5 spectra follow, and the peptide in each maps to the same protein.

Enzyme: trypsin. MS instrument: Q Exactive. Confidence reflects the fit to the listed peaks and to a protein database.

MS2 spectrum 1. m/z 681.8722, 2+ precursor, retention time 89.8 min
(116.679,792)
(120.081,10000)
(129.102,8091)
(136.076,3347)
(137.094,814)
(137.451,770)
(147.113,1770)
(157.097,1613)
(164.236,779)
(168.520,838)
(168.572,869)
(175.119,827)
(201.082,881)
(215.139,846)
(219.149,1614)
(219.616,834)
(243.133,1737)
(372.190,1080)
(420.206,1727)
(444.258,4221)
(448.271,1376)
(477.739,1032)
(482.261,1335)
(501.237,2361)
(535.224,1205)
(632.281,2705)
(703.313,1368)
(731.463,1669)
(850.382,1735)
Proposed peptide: (pyro)-QFLEMAVLTVTK [very strong, 99%]
Peaks accounted for: immonium F = 120.081, y1-H2O = 129.102, y1 = 147.113, b3 = 372.190, y4 = 448.271, b4 = 501.237, b5 = 632.281, b6 = 703.313, y7 = 731.463

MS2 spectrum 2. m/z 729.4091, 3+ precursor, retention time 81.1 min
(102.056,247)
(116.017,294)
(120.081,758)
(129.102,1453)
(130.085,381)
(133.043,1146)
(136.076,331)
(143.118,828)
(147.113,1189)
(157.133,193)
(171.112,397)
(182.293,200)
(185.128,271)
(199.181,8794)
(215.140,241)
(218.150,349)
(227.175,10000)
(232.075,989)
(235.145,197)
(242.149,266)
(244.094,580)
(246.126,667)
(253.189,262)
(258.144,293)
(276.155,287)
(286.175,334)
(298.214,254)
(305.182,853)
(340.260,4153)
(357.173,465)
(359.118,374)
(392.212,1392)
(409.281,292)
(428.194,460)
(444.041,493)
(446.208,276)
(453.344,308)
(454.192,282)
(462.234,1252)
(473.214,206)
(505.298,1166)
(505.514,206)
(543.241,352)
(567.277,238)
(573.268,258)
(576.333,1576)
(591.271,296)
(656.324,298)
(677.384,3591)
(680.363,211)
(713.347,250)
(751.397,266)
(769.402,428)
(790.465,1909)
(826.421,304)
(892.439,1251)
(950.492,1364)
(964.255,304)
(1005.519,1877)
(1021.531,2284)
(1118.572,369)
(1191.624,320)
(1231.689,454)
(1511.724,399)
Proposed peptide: LLLLADDGALGIAC(cam)ITALSSAK [very strong, 99%]
Peaks accounted for: y1-H2O = 129.102, y1-NH3 = 130.085, immonium C(cam) = 133.043, int LG-CO = 143.118, y1 = 147.113, int LA-CO = 157.133, int LG = 171.112, int LA = 185.128, a2 = 199.181, int IT = 215.140, y2 = 218.150, b2 = 227.175, int AC(cam) = 232.075, int GAL = 242.149, int DGA = 244.094, int ITA = 286.175, int LLA = 298.214, y3 = 305.182, b3 = 340.260, int ADDG = 359.118, y4 = 392.212, int AC(cam)IT = 446.208, b4 = 453.344, y5 = 505.298, y6 = 576.333, y7 = 677.384, y8 = 790.465, y9 = 950.492, y10 = 1021.531

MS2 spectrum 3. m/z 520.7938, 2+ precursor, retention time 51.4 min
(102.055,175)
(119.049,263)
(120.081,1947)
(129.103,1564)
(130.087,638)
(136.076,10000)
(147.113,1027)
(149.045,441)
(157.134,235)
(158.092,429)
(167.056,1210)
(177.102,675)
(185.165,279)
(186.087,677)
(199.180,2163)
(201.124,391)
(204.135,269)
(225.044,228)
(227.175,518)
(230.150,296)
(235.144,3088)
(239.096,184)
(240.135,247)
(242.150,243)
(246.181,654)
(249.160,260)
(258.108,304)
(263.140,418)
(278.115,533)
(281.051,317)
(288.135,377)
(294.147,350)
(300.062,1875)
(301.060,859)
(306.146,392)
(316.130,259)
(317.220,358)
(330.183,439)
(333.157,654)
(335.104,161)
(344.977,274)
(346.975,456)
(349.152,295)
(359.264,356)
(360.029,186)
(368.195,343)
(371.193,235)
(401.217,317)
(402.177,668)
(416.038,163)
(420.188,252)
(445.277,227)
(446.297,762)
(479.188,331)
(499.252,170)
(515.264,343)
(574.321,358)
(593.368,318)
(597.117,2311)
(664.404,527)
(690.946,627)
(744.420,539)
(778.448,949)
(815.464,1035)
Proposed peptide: VYNAFSLVK [very strong, 99%]
Peaks accounted for: immonium F = 120.081, y1-H2O = 129.103, y1-NH3 = 130.087, immonium Y = 136.076, y1 = 147.113, int NA-CO = 158.092, int NA = 186.087, int SL = 201.124, a2 = 235.144, y2 = 246.181, b2 = 263.140, int YN = 278.115, int AFS-H2O = 288.135, int AFS = 306.146, int NAF = 333.157, int YNA = 349.152, y3 = 359.264, int NAFS = 420.188, y4 = 446.297, y5 = 593.368, y6 = 664.404, y7 = 778.448

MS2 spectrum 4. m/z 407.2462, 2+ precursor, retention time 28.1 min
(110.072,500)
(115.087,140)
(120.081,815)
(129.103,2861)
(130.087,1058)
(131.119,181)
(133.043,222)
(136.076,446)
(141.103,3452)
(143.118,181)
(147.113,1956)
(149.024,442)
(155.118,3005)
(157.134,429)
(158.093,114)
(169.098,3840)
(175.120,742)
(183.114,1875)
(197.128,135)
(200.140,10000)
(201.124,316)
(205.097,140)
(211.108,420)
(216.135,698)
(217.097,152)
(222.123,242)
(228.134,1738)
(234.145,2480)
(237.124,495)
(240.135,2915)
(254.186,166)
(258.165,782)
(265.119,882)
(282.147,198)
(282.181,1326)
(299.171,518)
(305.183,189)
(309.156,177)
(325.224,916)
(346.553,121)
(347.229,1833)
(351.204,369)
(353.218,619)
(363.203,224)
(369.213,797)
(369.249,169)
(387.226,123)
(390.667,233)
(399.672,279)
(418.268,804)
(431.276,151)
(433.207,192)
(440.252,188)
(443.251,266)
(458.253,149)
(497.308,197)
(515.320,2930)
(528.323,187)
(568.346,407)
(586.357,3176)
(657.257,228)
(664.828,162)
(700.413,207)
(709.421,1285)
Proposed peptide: NIAPALSK [very strong, 99%]
Peaks accounted for: y1-H2O = 129.103, y1-NH3 = 130.087, int AP-CO = 141.103, y1 = 147.113, int AP = 169.098, a2 = 200.140, y4-NH3++ = 201.124, b2-NH3 = 211.108, y2-H2O = 216.135, b2 = 228.134, y2 = 234.145, int APA = 240.135, y5++ = 258.165, b3-NH3 = 282.147, int IAP = 282.181, b3 = 299.171, y3 = 347.229, int IAPA = 353.218, int PALS = 369.213, y4 = 418.268, y5-H2O = 497.308, y5 = 515.320, y6-H2O = 568.346, y6 = 586.357

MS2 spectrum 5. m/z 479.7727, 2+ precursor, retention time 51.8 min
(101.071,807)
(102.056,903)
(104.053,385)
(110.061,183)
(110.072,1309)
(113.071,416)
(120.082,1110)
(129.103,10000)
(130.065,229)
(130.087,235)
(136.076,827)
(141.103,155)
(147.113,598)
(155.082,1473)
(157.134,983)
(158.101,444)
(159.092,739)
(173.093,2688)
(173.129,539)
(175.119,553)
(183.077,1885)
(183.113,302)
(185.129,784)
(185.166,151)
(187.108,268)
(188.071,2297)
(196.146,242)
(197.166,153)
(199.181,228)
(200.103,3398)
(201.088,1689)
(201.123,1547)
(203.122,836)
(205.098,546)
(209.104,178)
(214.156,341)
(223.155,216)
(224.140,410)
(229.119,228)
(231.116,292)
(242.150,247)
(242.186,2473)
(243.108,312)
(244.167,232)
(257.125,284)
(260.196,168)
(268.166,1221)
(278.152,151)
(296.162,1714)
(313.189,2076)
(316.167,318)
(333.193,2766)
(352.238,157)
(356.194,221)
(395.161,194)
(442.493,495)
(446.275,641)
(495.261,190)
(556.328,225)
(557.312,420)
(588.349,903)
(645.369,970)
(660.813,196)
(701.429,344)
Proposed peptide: EAIAQLKW [very strong, 98%]
Peaks accounted for: immonium Q = 101.071, a1 = 102.056, immonium W = 159.092, a2 = 173.093, b2-H2O = 183.077, b2 = 201.088, y1 = 205.098, b3-H2O = 296.162, int IAQ = 313.189, y2-NH3 = 316.167, y2 = 333.193, y3 = 446.275, b5-H2O = 495.261, y4-H2O = 556.328, y4-NH3 = 557.312, y5 = 645.369

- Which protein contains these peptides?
  HEAT repeat domain-containing protein (FUT82_07410, A0A0B7GYE4, Treponema phagedenis).

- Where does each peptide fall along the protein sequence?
  QFLEMAVLTVTK (80-91), LLLLADDGALGIACITALSSAK (107-128), VYNAFSLVK (222-230), NIAPALSK (256-263), EAIAQLKW (384-391).

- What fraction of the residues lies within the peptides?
  59 of its 391 residues (15%).